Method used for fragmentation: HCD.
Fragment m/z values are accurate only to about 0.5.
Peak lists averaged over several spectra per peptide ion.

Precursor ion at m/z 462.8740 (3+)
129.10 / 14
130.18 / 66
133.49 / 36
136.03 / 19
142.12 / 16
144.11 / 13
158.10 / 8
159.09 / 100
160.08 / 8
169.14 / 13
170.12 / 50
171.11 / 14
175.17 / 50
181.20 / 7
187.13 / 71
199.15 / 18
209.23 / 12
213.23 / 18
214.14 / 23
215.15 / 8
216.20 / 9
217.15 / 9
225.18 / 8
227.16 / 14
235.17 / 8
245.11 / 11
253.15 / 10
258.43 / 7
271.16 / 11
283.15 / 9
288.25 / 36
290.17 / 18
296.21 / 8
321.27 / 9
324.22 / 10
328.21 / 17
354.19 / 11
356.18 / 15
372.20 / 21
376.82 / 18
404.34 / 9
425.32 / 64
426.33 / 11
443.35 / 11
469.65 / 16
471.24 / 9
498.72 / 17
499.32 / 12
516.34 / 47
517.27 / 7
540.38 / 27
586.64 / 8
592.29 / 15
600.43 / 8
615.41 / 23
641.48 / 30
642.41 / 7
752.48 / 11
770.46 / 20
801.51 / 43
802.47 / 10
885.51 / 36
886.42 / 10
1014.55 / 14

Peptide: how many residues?
Number of residues: 10.

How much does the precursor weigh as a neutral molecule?
1385.600 Da = 3 × (m/z − 1.00728).

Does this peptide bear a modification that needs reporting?
No.

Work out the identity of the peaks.
y1 +R = 175.17; y2 +L = 288.25; y3 +H = 425.32; y3(2+) = 213.23; y4 +D = 540.38; y5 +T = 641.48; y5(2+) = 321.27; y6 +E = 770.46; y7 +D = 885.51; y7(2+) = 443.35; y7(3+) = 296.21; y8 +E = 1014.55; b2(2+) +WW = 187.13; y6-H2O = 752.48; imm W = 159.09; y3+i = 426.33; y5+i = 642.41; y7+i = 886.42

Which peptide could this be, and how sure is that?
WWEDETDHLR [very high, 99%]

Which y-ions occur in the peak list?
y1, y2, y3, y4, y5, y6, y7 and y8.

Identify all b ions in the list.
b2.

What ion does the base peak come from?
mz=159.09; ion=imm W; description=the immonium ion of tryptophan